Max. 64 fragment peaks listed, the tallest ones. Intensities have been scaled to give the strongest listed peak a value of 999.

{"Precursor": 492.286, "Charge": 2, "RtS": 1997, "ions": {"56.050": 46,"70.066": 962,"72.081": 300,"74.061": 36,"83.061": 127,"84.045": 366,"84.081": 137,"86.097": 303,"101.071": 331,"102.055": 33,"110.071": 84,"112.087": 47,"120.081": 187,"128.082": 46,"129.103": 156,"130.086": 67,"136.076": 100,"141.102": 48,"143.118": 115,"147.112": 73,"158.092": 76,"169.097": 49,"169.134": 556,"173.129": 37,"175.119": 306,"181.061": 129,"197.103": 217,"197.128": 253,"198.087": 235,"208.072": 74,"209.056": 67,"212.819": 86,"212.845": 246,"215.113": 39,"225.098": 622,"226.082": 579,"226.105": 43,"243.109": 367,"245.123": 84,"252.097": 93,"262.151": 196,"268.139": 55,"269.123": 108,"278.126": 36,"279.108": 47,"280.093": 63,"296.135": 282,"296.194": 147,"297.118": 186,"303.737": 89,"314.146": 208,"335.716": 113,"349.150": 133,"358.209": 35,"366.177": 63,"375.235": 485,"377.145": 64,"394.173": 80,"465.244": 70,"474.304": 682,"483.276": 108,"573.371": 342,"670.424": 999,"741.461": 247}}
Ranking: {"QNAPVVLSR": "high, 99%"}
Modifications: none
Precursor neutral mass: 982.557 Da
Peak annotations: 175.119 is y1 | 262.151 is y2 | 375.235 is y3 | 474.304 is y4 | 573.371 is y5 | 670.424 is y6 | 335.716 is y6^2 | 741.461 is y7 | 243.109 is b2 | 314.146 is b3 | 158.092 is y1-17 | 245.123 is y2-17 | 358.209 is y3-17 | 225.098 is b2-18 | 226.082 is b2-17 | 296.135 is b3-18 | 297.118 is b3-17 | 394.173 is b4-17 | 101.071 is a1 | 215.113 is a2 | 483.276 is prec-18^2 | 141.102 is AP-28 internal | 169.097 is AP internal | 169.134 is PV-28 internal | 197.128 is PV internal | 70.066 is P immonium | 72.081 is V immonium | 84.045 is Q-17 immonium | 86.097 is L/I immonium | 112.087 is R-17 immonium

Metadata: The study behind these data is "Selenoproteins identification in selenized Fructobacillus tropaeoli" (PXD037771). The biological source of the sample is Fructobacillus tropaeoli. Recorded for this sample: strain: CRL 2034; material: cell-free extract; medium: MRSf; time: 24 h growth; extract: size-exclusion chromatography selenium peak fraction, trypsin digest. Digestion enzyme: trypsin. Peptides were fragmented with HCD and the spectra were recorded on Q Exactive HF.